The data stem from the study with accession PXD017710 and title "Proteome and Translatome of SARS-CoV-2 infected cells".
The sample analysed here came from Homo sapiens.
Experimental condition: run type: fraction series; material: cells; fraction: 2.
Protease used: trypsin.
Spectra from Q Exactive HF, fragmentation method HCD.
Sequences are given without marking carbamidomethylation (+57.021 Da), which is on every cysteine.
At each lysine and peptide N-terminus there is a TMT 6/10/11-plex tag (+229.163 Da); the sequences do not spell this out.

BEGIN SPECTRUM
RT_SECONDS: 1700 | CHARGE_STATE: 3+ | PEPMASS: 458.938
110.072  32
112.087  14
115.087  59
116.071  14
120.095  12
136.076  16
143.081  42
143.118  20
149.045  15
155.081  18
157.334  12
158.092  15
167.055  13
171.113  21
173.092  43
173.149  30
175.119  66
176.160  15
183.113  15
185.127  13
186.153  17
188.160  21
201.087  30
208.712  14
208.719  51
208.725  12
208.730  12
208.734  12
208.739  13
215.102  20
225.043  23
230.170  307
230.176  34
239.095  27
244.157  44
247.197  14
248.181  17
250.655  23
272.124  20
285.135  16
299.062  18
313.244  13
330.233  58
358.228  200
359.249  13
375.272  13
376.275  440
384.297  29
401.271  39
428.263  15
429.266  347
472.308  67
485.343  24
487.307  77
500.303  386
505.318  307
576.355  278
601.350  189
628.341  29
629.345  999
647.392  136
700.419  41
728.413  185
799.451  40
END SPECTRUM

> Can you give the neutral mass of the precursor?
Mass (neutral) 1373.792 Da, computed as (m/z − 1.00728) × 3.

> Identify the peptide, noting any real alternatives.
QAAEVAAEK
How sure: confident, 99%

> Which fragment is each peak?
115.087 internal AA-CO, 143.081 internal AA, 143.118 internal VA-CO, 171.113 internal VA, 173.092 internal AE-CO, 201.087 internal AE, 230.170 cleaved tag, 244.157 y2-H2O++, 272.124 internal AAE, 330.233 a1, 358.228 b1, 359.249 y1-NH3, 376.275 y1, 401.271 a2, 429.266 b2, 472.308 a3, 487.307 y2-H2O, 500.303 b3, 505.318 y2, 576.355 y3, 601.350 a4, 629.345 b4, 647.392 y4, 700.419 a5, 728.413 b5, 799.451 b6

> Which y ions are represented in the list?
y1, y2, y3 and y4.

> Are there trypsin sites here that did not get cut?
It has none.

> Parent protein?
Pre-mRNA-splicing factor RBM22 (RBM22, Q9NW64), residues 278 to 286.